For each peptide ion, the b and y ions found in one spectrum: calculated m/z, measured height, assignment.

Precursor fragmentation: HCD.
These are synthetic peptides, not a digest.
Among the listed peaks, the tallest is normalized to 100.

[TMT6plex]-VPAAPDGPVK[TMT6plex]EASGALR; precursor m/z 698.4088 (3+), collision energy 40
175.1190 26 y(1)+
288.2030 2 y(2)+
329.2386 75 b(1)+
359.2401 1 y(3)+
416.2616 3 y(4)+
426.2914 2 b(2)+
497.3285 12 b(3)+
503.2936 5 y(5)+
530.8193 4 y(8)++
568.3656 18 b(4)+
574.3307 14 y(6)+
580.3535 1 y(9)++
628.8798 7 y(10)++
657.3906 100 y(11)++
695.9266 1 b(10)++
703.3734 8 y(7)+
714.9041 4 y(12)++
760.4479 2 b(11)++
763.4304 35 y(13)++
780.4453 12 b(6)+
798.9490 14 y(14)++
834.4675 5 y(15)++
837.4668 4 b(7)+
839.4824 2 b(13)++
867.9932 3 b(14)++
882.9939 36 y(16)++
903.5117 3 b(15)++
960.0538 1 b(16)++
1060.6312 6 y(8)+
1256.7524 4 y(10)+
1313.7739 13 y(11)+
1428.8008 3 y(12)+
1525.8535 9 y(13)+
1596.8907 2 y(14)+
1667.9279 1 y(15)+

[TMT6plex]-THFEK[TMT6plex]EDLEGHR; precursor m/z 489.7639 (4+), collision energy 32
156.5926 3 y(2)++
175.1190 35 y(1)+
185.1033 2 y(3)++
234.6420 19 b(2)++
306.1666 3 y(5)++
308.1762 11 b(3)++
312.1779 3 y(2)+
331.2179 12 b(1)+
363.6801 2 y(6)++
367.8867 27 b(5)+++
369.1993 37 y(3)+
372.6975 30 b(4)++
410.9009 26 b(6)+++
449.2433 100 b(7)+++
468.2768 78 b(2)+
486.9380 15 b(8)+++
496.9263 9 y(10)+++
498.2419 36 y(4)+
529.9521 6 b(9)+++
551.3265 4 b(5)++
594.6456 7 b(11)+++
606.8303 43 y(8)++
611.3260 31 y(5)+
615.8478 8 b(6)++
671.3516 46 y(9)++
673.3613 31 b(7)++
726.3529 18 y(6)+
729.9033 4 b(8)++
744.3878 4 b(4)+
744.8859 20 y(10)++
794.4246 5 b(9)++
822.9353 12 b(10)++
855.3955 10 y(7)+

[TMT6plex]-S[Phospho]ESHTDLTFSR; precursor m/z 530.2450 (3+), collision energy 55
175.1190 100 y(1)+
262.1510 21 y(2)+
397.1686 19 b(1)+
409.2194 20 y(3)+
510.2671 17 y(4)+
526.2112 4 b(2)+
623.3511 29 y(5)+
738.3781 8 y(6)+

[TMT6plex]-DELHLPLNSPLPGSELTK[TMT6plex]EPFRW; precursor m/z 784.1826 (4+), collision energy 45
345.1971 18 b(1)+
361.1983 2 y(2)+
362.6950 45 b(4)++
419.2370 16 b(5)++
467.7634 3 b(6)++
474.2397 80 b(2)+
524.3054 1 b(7)++
587.3238 100 b(3)+
596.8375 1 y(7)++
605.3195 19 y(4)+
653.3795 3 y(8)++
696.3756 23 y(16)+++
724.3827 42 b(4)+
734.3621 2 y(5)+
761.4168 2 y(10)++
789.9275 3 y(11)++
837.4668 10 b(5)+
838.4539 26 y(12)++
894.9959 3 y(13)++
943.5223 3 y(14)++
1091.6199 1 y(6)+
1192.6676 2 y(7)+
1305.7517 2 y(8)+
1521.8263 3 y(10)+
1578.8478 2 y(11)+
1675.9005 7 y(12)+

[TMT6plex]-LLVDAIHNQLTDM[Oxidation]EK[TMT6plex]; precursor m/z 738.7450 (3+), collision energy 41
343.2543 20 b(1)+
376.2757 21 y(1)+
456.3383 24 b(2)+
496.3105 19 b(7)++
505.3183 13 y(2)+
553.3320 22 b(8)++
555.4067 13 b(3)+
617.3613 13 b(9)++
652.3537 5 y(3)+
670.4337 95 b(4)+
673.9033 2 b(10)++
741.4708 100 b(5)+
767.3807 3 y(4)+
781.9406 1 b(12)++
854.5549 64 b(6)+
868.4283 6 y(5)+
981.5124 3 y(6)+
991.6138 3 b(7)+
1105.6567 1 b(8)+
1223.6139 1 y(8)+

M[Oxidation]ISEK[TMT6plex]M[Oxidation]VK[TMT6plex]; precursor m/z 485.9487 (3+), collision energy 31
261.1267 13 b(2)+
311.6934 2 y(3)++
348.1588 4 b(3)+
376.2757 37 y(1)+
417.7333 6 b(5)++
475.3441 14 y(2)+
490.3224 17 y(4)++
491.2510 2 b(6)++
554.8436 16 y(5)++
598.3597 100 y(6)++
622.3796 8 y(3)+
654.9017 6 y(7)++

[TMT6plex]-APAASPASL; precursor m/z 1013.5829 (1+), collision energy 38
219.1339 7 y(2)+
290.1711 3 y(3)+
301.2073 100 b(1)+
387.2238 28 y(4)+
398.2601 14 b(2)+
469.2972 48 b(3)+
474.2558 6 y(5)+
540.3343 56 b(4)+
627.3663 34 b(5)+
713.3828 7 y(8)+
795.4562 3 b(7)+
882.4882 2 b(8)+

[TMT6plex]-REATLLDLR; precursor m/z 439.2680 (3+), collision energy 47
175.1190 82 y(1)+
193.6393 17 b(1)++
258.1606 10 b(2)++
258.6606 2 y(4)++
288.2030 100 y(2)+
293.6791 5 b(3)++
344.2030 8 b(4)++
386.2713 4 b(1)+
400.7450 3 b(5)++
403.2299 5 y(3)+
515.3139 4 b(2)+
516.3140 4 y(4)+
571.3425 1 b(8)++
586.3510 3 b(3)+
629.3981 1 y(5)+
687.3987 6 b(4)+
730.4457 1 y(6)+
800.4828 2 b(5)+
801.4828 1 y(7)+